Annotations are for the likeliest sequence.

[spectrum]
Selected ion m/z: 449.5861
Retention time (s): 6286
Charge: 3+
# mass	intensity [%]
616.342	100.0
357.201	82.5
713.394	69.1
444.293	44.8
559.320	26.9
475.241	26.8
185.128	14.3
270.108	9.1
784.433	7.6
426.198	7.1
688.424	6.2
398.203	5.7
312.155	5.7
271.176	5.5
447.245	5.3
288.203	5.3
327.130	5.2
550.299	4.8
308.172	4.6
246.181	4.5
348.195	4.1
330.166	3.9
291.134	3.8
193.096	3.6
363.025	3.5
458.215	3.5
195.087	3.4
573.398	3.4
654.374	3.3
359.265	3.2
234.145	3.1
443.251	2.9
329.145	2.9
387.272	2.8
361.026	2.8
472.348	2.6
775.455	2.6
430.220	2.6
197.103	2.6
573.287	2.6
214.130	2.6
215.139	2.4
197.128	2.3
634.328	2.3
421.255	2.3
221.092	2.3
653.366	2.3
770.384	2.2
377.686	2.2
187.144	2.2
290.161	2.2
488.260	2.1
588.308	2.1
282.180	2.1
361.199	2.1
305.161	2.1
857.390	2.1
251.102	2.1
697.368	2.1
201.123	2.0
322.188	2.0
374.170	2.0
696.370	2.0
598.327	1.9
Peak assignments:
b2-NH3	197.103
b2	214.130
y2	246.181
b6++	330.166
y3	359.265
b3	361.199
a4	447.245
b4-NH3	458.215
y4	472.348
b4	475.241
y5	573.398
y6	688.424
y7	775.455
b8-H2O	857.390
Best hit: GRFNPSDTLLVK [highly likely]
PTMs: none | Calculated monoisotopic mass: 1345.7354 Da | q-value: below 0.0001 | Neutral mass: 1345.736 Da | Order taken from the database: G1-R2, V11-K12
Probably co-isolated: HGIPTAGYEVFR (3+), giving b2 195.087, b3 308.172, y2 322.188, y3 421.255, y4 550.299, b7 634.328, y6 770.384

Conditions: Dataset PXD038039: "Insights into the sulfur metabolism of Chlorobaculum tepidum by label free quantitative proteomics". Sample source (organism): Chlorobaculum tepidum TLS. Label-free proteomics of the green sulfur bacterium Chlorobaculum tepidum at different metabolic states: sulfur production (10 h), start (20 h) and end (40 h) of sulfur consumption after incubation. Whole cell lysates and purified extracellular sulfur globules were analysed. Sample conditions: material: whole cell lysate; time: 20 hours post incubation. Proteolysis: trypsin. Acquired with HCD fragmentation.